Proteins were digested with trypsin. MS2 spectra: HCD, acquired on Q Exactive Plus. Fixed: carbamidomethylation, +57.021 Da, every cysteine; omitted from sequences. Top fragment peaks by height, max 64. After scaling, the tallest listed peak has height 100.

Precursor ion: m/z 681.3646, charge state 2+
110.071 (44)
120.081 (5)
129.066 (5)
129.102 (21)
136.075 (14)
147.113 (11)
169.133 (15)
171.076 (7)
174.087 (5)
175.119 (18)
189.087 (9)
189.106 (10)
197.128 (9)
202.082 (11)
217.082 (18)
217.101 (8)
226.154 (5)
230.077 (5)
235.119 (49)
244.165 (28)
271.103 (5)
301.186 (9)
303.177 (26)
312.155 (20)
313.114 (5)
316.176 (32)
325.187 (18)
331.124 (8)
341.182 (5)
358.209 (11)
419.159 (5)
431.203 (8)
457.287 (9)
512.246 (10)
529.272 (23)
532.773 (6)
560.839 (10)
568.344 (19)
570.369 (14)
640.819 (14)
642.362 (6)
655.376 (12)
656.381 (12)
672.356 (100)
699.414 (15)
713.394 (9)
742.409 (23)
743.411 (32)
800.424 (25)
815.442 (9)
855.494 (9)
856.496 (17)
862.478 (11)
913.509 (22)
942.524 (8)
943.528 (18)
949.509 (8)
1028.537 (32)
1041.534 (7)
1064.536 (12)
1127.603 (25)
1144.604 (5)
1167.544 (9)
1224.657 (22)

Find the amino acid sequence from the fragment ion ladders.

In neutral form, the 2+ precursor at m/z 681.3646 has a mass of 1360.715 Da.

y series read C-terminus first; origin at water plus a proton (19.018):
y1 175.119: +156.101 = R
y2 303.177: +128.058 = Q
y4 529.272: +226.095 = a gap consistent with E + P
y5 642.362: +113.090 = L/I
y6 713.394: +71.032 = A
y7 800.424: +87.030 = S
y8 913.509: +113.085 = L/I
y9 1028.537: +115.028 = D
y10 1127.603: +99.066 = V
y11 1224.657: +97.054 = P
Subtracting the last y ion from MH+: 137.06 = H

Reading, N- to C-terminus: HPVDLSAL[226.095]QR (unresolved stretches are given as masses). Any L could be I.

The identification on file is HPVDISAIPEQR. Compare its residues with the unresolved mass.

- PE: calculated 226.095, observed 226.095
Total: 1360.710 Da calculated, 1360.715 Da from the precursor.

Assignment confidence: almost certain
Peaks accounted for:
imm. H: 110.071
internal PV-CO: 169.133
y(1): 175.119
internal PV: 197.128
b(2): 235.119
y(2): 303.177
internal PVD: 312.155
b(3)-H2O: 316.176
b(4)-H2O: 431.203
y(4)-NH3: 512.246
y(4): 529.272
y(5): 642.362
precursor-H2O 2+: 672.356
y(6): 713.394
y(7): 800.424
b(8)-H2O: 815.442
y(8): 913.509
y(9): 1028.537
b(10)-H2O: 1041.534
y(10): 1127.603
y(11): 1224.657
Probable second peptide in the scan: TDNSSLSSPLNPK [z=2] - y(1) 147.113, b(2) 217.082, y(2) 244.165, b(3) 331.124, y(3) 358.209, y(5) 568.344, y(6) 655.376, y(7) 742.409, y(8) 855.494, y(9) 942.524